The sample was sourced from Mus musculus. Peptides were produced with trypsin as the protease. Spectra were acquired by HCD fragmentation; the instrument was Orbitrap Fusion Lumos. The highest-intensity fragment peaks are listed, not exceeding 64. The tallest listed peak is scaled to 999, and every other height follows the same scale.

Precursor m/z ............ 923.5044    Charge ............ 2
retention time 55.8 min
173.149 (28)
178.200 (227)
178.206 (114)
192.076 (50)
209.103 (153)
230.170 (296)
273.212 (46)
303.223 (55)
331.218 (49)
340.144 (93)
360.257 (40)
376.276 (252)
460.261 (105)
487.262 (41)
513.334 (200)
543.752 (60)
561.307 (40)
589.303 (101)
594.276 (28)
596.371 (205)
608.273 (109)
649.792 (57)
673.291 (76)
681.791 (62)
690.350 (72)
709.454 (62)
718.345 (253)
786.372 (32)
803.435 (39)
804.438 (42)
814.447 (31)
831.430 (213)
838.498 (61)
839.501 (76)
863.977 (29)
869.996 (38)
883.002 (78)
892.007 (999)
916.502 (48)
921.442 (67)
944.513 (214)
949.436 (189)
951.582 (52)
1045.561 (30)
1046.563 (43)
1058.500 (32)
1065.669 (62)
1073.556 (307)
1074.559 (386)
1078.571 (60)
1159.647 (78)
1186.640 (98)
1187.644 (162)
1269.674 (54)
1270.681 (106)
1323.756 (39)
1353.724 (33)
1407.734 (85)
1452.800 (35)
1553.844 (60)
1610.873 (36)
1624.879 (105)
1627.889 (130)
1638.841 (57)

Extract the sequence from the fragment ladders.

The precursor ion (m/z 923.5044, charge 2+) has a neutral mass of 1844.994 Da.

b series, N-terminal end first, starting from the mass of a proton (1.007):
b1 331.218: +330.211 = T with the terminal +229.16
b2 460.261: +129.043 = E
b3 589.303: +129.042 = E
b4 718.345: +129.042 = E
b5 831.430: +113.085 = L/I
b6 944.513: +113.083 = L/I
b7 1073.556: +129.043 = E
b8 1186.640: +113.084 = L/I
Last b -> MH+ - H2O (whole peptide): 641.35 = residues left unassigned

Sequence with mass gaps: (tmt)-TEEELLEL(641.35 Da). Mass does not tell L from I, so L stands for either.

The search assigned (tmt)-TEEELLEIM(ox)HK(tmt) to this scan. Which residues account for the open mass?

641.35: M(ox)HK(tmt), 641.352 by calculation
Peptide mass: 1844.996 Da (calculated).

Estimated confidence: confident
Assigned peaks:
mz,ion
230.17,tag ion
303.22,a1
331.22,b1
376.28,y1
460.26,b2
513.33,y2
561.31,a3
589.30,b3
596.37,y3-64
690.35,a4
709.45,y4-64
718.35,b4
803.44,a5
831.43,b5
838.50,y5-64
944.51,b6
951.58,y6-64
1045.56,a7
1073.56,b7
1074.56,b7 isotope
1186.64,b8
1269.67,b9-64